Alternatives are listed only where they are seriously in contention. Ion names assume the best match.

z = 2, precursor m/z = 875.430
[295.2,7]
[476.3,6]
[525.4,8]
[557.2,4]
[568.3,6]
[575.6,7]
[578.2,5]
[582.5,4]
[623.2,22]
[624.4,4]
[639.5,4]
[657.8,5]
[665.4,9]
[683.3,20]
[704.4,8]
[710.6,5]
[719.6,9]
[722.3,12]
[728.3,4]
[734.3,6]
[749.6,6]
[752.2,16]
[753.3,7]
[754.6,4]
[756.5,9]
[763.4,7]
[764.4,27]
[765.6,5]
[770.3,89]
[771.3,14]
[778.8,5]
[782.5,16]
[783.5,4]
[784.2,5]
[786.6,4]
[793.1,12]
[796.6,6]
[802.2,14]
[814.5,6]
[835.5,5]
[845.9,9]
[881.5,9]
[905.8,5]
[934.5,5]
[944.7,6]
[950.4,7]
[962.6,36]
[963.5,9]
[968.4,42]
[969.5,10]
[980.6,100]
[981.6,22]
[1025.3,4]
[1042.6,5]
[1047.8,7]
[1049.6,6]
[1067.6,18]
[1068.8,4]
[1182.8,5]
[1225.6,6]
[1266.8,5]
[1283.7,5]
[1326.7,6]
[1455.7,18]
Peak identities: 295.2 [y2], 568.3 [y5], 683.3 [y6], 770.3 [y7], 968.4 [y9], 1225.6 [y12], 1326.7 [y13], 763.4 [y15^2], 525.4 [b5], 582.5 [b6], 782.5 [b8], 881.5 [b9], 980.6 [b10], 1067.6 [b11], 1182.8 [b12], 1283.7 [b13], 1455.7 [b15], 802.2 [b16^2], 752.2 [y7-H2O], 950.4 [y9-H2O], 665.4 [b7-H2O], 764.4 [b8-H2O], 962.6 [b10-H2O], 1049.6 [b11-H2O], 1266.8 [b13-NH3], 719.6 [b15-H2O^2], 765.6 [b8-H2O M+1], 771.3 [y7 M+1], 783.5 [b8 M+1], 969.5 [y9 M+1], 981.6 [b10 M+1], 1068.8 [b11 M+1]
Hits:
* (-17.03)-QLKATGTVVVSDTGDFE - 0.99
Intensity explained: 73%
Cleavages seen: 12 of 16
Species: Schizosaccharomyces pombe
Observed mass: 1748.845 Da
Stretches of unproven order: Q1-L2, K3-A4, T7-V8, G14-D15

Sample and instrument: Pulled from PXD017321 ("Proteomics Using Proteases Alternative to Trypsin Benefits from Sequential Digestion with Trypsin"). Sample: Schizosaccharomyces pombe OY26. Recorded for this sample: strain: oy26; material: whole cell lysate; extract: in-gel digest with GluC. Proteolytic enzyme: Glu-C. Instrument = LTQ Orbitrap Elite; fragmentation = CID. Fragment m/z values are accurate only to about 0.5.